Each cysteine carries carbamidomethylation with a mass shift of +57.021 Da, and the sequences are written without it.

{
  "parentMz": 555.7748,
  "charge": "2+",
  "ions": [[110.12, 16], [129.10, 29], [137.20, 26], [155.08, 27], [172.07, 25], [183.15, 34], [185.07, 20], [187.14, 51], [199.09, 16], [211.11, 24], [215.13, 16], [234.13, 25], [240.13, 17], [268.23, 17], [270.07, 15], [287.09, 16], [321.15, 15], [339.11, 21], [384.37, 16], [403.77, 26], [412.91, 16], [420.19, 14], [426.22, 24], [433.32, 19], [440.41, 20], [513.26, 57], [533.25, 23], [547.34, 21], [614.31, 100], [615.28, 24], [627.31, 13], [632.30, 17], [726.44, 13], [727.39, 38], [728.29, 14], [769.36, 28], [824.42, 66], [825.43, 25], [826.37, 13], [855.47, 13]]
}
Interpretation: GNDPLTSSPGR[+10.0083]
Conf.: 0.99
Competing matches: none found
Mods: a heavy SILAC label on R11
Elemental formula: C38[13C]6H73N11[15N]4O18
Monoisotopic mass: 1109.5341 Da
Mass error: +0.9 ppm
Intensity explained: 50%
Bond coverage: 8 of 10
Protein match: DNA replication licensing factor MCM2 (MCM2, P49736)
Position in protein: 20-30
Organism: Homo sapiens
Order not fixed by the main ion series: G1-N2, P9-G10
Ion assignments:
614.31	y6
824.42	y8
513.26	y5
727.39	y7
155.08	b2-NH3
825.43	y8 isotope
172.07	b2
615.28	y6 isotope
426.22	y4
339.11	y3
185.07	y1
412.91	y8++
287.09	b3
270.07	b3-NH3
321.15	y3-H2O
728.29	y7 isotope

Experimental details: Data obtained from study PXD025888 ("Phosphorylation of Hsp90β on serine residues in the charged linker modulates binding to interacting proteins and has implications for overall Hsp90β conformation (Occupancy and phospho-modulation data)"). Species of origin: Homo sapiens. The peptides were measured on Orbitrap Fusion. Fragment tolerance: 0.5 m/z.